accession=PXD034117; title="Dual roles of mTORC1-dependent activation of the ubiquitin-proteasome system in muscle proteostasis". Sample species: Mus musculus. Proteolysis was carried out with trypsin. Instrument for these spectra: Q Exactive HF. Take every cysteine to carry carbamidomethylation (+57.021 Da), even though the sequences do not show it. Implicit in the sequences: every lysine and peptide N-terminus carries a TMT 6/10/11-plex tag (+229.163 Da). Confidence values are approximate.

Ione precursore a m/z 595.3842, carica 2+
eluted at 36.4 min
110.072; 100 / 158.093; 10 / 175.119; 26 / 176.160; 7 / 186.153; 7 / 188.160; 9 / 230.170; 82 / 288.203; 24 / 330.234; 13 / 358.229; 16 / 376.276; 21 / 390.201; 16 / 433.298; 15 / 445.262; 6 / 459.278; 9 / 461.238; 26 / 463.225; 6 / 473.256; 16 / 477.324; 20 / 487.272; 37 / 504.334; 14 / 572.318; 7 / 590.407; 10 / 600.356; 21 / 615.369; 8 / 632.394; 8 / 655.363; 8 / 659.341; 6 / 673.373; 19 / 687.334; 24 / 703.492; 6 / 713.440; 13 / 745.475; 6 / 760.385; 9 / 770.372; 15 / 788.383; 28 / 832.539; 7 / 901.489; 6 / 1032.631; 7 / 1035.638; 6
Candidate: AGEILTK (prob. 0.99)
Modifications: only the fixed ones
Molecular formula: C48[13C]8H98N10[15N]2O15
Mass error: +4.6 ppm
Bonds covered: 5 of 6
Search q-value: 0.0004
Precursor neutral mass: 1188.754 Da
Order not fixed by the main ion series: A1-G2
Peak labels: y(1) (376.276) | y(2) (477.324) | y(3) (590.407) | y(4) (703.492) | y(5) (832.539) | b(2) (358.229) | b(3) (487.272) | b(4) (600.356) | b(5) (713.440) | a(2) (330.234) | a(3) (459.278) | whole tag (230.170)
Probably mixed in: CAPETHLIQAGK (3+), giving y(2) (433.298) | b(2) (461.238) | y(3) (504.334) | y(4) (632.394) | b(4) (687.334) | y(5) (745.475) | b(5) (788.383)